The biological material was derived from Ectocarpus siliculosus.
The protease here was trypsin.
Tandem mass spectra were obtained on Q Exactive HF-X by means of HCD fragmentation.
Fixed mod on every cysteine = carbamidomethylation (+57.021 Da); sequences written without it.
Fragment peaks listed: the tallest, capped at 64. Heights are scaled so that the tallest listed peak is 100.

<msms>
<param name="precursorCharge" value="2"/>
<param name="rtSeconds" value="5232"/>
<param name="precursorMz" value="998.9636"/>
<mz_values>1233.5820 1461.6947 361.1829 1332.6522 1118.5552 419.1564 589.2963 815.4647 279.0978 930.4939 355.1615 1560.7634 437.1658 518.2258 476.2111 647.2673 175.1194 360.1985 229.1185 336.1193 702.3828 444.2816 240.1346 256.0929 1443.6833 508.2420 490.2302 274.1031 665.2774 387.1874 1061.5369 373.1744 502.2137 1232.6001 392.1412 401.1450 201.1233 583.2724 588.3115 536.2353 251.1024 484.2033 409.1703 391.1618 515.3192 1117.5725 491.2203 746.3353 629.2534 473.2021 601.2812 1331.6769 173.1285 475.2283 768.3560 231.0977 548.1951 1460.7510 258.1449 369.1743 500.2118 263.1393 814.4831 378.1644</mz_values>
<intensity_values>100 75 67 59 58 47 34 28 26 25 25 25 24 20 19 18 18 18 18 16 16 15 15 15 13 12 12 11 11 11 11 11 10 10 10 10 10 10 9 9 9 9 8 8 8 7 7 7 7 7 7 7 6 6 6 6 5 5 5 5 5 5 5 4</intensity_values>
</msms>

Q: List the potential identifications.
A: YDGTVEVDGMDLILDGQ(deam)R
Assignment confidence: fairly high, 95%

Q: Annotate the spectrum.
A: 173.1285: int(TV-CO); 175.1194: y1; 201.1233: int(TV); 229.1185: int(VE); 240.1346: int(GTV-H2O); 251.1024: a2; 256.0929: int(DGT-H2O); 258.1449: int(GTV); 274.1031: int(DGT); 279.0978: b2; 336.1193: b3; 361.1829: y3; 373.1744: int(DGTV); 387.1874: int(GTVE); 409.1703: a4; 419.1564: b4-H2O; 437.1658: b4; 476.2111: y4; 508.2420: a5; 518.2258: b5-H2O; 536.2353: b5; 589.2963: y5; 647.2673: b6-H2O; 665.2774: b6; 702.3828: y6; 746.3353: b7-H2O; 815.4647: y7; 930.4939: y8; 1061.5369: y9; 1118.5552: y10; 1233.5820: y11; 1332.6522: y12; 1443.6833: y13-H2O; 1461.6947: y13; 1560.7634: y14

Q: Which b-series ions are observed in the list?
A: b2, b3, b4, b5 and b6.

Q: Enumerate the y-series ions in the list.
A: y1, y3, y4, y5, y6, y7, y8, y9, y10, y11, y12, y13 and y14.

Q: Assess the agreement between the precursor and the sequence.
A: The m/z calculates to 998.9620, so the error is +1.6 ppm.